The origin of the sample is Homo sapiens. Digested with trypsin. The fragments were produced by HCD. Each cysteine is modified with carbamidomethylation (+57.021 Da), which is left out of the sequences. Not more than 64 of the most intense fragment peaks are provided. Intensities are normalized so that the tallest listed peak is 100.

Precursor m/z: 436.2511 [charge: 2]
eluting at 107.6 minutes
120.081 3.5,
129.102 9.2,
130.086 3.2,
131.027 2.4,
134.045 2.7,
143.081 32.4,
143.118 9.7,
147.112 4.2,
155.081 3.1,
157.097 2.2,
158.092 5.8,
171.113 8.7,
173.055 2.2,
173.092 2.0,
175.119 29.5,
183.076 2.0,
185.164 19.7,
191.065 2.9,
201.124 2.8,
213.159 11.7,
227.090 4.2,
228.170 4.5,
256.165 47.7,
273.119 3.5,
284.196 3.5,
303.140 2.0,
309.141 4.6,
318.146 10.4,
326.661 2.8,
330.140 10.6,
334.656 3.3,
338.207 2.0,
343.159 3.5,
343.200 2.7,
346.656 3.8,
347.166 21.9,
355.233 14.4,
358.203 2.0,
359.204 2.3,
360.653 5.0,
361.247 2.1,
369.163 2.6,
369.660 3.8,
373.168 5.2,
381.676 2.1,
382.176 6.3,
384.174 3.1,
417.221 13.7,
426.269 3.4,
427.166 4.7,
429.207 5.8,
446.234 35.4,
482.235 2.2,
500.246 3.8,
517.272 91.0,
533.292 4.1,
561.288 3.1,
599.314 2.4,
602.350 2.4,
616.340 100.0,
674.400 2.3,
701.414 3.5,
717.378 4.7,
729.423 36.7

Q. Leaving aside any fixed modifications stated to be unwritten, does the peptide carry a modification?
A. Yes, namely carbamylation on the N-terminus.

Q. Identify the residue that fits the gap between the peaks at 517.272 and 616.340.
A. The interval measures 99.068 and matches valine (V), residue mass 99.068.

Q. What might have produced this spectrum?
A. (carb)-VIVAVGDR
Estimated confidence: very strong

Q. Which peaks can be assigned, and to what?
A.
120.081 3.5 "?",
129.102 9.2 "VG-CO internal",
130.086 3.2 "?",
131.027 2.4 "?",
134.045 2.7 "?",
143.081 32.4 "b1",
143.118 9.7 "VA-CO internal",
147.112 4.2 "?",
155.081 3.1 "?",
157.097 2.2 "VG internal",
158.092 5.8 "y1-NH3",
171.113 8.7 "VA internal",
173.055 2.2 "GD internal",
173.092 2.0 "?",
175.119 29.5 "y1",
183.076 2.0 "?",
185.164 19.7 "IV-CO internal",
191.065 2.9 "?",
201.124 2.8 "?",
213.159 11.7 "IV internal",
227.090 4.2 "?",
228.170 4.5 "a2",
256.165 47.7 "b2",
273.119 3.5 "y2-NH3",
284.196 3.5 "IVA internal",
303.140 2.0 "?",
309.141 4.6 "?",
318.146 10.4 "?",
326.661 2.8 "?",
330.140 10.6 "y3-NH3",
334.656 3.3 "?",
338.207 2.0 "?",
343.159 3.5 "AVGD internal",
343.200 2.7 "?",
346.656 3.8 "?",
347.166 21.9 "y3",
355.233 14.4 "b3",
358.203 2.0 "?",
359.204 2.3 "?",
360.653 5.0 "?",
361.247 2.1 "?",
369.163 2.6 "?",
369.660 3.8 "?",
373.168 5.2 "?",
381.676 2.1 "?",
382.176 6.3 "?",
384.174 3.1 "?",
417.221 13.7 "?",
426.269 3.4 "b4",
427.166 4.7 "?",
429.207 5.8 "y4-NH3",
446.234 35.4 "y4",
482.235 2.2 "?",
500.246 3.8 "y5-NH3",
517.272 91.0 "y5",
533.292 4.1 "?",
561.288 3.1 "?",
599.314 2.4 "y6-NH3",
602.350 2.4 "?",
616.340 100.0 "y6",
674.400 2.3 "?",
701.414 3.5 "?",
717.378 4.7 "?",
729.423 36.7 "y7"

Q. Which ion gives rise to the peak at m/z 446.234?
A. m/z: 446.234 | Ion: y4 | Description: the last 4 residues (VGDR), charge 1+

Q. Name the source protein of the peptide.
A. Nuclear pore membrane glycoprotein 210 (NUP210, Q8TEM1), residues 1577 to 1584.

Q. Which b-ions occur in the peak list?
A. b1, b2, b3 and b4.

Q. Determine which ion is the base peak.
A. m/z 616.340 corresponds to y6, i.e. the last 6 residues (VAVGDR), charge 1+.